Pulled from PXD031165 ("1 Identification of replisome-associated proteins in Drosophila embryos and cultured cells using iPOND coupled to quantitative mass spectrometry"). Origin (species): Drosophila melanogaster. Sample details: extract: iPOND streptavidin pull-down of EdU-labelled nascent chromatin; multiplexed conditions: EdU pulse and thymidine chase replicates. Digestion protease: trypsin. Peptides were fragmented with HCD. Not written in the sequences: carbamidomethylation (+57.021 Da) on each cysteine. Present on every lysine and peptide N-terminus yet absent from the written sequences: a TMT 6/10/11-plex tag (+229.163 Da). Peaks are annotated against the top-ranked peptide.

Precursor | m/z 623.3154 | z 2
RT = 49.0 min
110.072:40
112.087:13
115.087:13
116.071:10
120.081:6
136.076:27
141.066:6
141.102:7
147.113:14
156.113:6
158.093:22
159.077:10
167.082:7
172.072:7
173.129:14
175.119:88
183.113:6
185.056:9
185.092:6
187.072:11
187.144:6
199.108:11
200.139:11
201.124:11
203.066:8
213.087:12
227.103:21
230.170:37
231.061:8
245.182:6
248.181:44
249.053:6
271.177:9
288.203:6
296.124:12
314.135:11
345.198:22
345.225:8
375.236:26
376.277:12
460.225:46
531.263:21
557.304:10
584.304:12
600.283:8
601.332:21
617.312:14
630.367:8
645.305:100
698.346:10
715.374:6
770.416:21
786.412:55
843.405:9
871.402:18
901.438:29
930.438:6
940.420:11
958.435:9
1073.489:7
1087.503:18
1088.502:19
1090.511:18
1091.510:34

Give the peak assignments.
175.119	y1
288.203	y2
375.236	y3
601.332	y5
715.374	y6
786.412	y7
901.438	y8
345.198	b1
460.225	b2
531.263	b3
645.305	b4
871.402	b6
958.435	b7
158.093	y1-NH3
271.177	y2-NH3
584.304	y5-NH3
698.346	y6-NH3
940.420	b7-H2O
617.312	a4
843.405	a6
930.438	a7
159.077	int(DA-CO)
173.129	int(SL-CO)
183.113	int(SL-H2O)
187.072	int(DA)
199.108	int(PE-CO)
201.124	int(SL)
227.103	int(PE)
296.124	int(PES-H2O)
314.135	int(PES)
112.087	imm. R-NH3
230.170	intact tag

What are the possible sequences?
- DDANPESLR | confident

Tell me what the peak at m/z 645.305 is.
m/z 645.305 is due to b4, that is, the first 4 residues (DDAN), charge 1+.

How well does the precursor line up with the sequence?
Against the calculated m/z of 623.3173, the error is -3.0 ppm.

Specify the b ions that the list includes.
b1, b2, b3, b4, b6 and b7.